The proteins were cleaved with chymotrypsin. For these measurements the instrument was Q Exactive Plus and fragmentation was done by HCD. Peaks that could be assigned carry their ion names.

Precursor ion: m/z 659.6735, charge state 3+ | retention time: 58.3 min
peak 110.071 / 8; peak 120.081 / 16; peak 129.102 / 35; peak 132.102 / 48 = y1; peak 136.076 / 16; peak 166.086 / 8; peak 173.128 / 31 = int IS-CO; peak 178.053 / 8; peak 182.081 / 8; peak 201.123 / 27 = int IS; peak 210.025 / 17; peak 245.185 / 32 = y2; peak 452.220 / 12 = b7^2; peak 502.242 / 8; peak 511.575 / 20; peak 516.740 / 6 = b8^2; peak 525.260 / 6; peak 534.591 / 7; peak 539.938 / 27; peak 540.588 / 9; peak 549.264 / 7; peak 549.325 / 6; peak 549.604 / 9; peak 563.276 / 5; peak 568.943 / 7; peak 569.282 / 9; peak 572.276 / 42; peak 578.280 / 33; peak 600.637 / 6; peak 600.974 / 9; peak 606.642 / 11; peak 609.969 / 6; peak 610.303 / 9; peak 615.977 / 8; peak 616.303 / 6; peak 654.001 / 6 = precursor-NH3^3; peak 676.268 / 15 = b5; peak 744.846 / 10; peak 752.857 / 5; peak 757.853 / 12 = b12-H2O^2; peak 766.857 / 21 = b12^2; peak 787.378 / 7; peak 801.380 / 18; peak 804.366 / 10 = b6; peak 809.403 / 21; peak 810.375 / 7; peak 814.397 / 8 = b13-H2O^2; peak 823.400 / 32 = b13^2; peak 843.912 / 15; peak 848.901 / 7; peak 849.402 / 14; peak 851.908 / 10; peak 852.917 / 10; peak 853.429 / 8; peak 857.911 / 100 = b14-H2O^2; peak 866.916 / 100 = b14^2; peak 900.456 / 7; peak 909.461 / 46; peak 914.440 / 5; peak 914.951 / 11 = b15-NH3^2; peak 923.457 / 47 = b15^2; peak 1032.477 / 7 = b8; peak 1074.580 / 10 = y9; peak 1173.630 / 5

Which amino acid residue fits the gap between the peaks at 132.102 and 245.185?
Observed 113.083, residue mass 113.084, matched to leucine or isoleucine (L/I).

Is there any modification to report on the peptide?
Yes, it carries carbamidomethylation on C4.

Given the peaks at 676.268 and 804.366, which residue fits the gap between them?
With a residue mass of 128.095, lysine (K) matches the gap of 128.098.

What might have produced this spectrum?
- ERTC[Carbamidomethyl]EKVEERNTISLL 99%

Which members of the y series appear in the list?
y1, y2 and y9.

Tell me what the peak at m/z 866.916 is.
At m/z 866.916 the ion is b14^2, which denotes the first 14 residues (ERTCEKVEERNTIS), charge 2+.

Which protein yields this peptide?
Cytoplasmic dynein 1 heavy chain 1 (DYNC1H1, Q14204), residues 789 to 804.